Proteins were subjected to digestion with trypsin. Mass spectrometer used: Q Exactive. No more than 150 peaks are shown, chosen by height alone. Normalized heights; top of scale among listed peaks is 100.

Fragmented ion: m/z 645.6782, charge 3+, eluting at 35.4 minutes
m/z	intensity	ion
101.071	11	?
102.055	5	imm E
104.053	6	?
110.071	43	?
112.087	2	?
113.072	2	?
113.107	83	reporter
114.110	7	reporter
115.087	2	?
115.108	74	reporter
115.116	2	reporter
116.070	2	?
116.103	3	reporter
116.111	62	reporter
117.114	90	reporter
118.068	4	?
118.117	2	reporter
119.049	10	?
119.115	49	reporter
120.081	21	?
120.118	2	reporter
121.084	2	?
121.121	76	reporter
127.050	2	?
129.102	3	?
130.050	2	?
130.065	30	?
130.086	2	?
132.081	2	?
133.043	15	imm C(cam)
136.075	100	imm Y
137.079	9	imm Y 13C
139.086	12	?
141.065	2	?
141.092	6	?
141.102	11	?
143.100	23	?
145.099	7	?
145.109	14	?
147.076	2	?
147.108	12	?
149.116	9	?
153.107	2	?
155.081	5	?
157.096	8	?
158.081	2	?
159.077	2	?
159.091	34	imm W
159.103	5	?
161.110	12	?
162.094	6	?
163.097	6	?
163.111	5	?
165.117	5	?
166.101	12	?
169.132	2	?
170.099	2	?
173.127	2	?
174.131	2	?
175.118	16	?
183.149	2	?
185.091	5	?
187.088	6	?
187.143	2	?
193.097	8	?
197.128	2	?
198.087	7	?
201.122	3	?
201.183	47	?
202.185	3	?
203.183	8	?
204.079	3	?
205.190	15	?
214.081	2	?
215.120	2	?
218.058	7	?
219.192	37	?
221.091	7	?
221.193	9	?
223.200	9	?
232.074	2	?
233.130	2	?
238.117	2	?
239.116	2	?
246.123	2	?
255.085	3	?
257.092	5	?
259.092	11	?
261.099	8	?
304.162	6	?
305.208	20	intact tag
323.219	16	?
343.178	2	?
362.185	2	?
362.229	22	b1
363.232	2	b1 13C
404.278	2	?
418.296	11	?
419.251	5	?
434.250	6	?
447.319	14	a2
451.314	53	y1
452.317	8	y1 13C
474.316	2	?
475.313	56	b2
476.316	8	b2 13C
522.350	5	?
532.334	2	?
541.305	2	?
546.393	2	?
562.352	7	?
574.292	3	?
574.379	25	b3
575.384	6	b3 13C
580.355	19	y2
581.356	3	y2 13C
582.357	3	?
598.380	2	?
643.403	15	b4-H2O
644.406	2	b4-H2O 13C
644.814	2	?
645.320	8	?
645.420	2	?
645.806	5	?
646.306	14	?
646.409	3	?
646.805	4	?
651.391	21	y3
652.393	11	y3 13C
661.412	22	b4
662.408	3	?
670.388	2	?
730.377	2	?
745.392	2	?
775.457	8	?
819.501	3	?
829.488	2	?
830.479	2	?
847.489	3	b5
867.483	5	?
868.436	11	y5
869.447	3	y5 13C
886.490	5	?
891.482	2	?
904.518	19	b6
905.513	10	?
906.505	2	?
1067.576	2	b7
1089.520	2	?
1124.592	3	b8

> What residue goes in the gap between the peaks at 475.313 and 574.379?
The difference is 99.066, which corresponds to valine (V), residue mass 99.068.

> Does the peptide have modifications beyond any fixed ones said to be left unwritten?
Yes, it bears an iTRAQ 8-plex tag on the N-terminus, carbamidomethylation on C9 and an iTRAQ 8-plex tag on K12.

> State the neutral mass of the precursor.
In daltons, 1934.013, from (m/z − 1.00728) × 3.

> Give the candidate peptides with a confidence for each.
(itraq8)-GIVSWGYGC(cam)AEK(itraq8) 0.99

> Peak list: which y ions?
y1, y2, y3 and y5.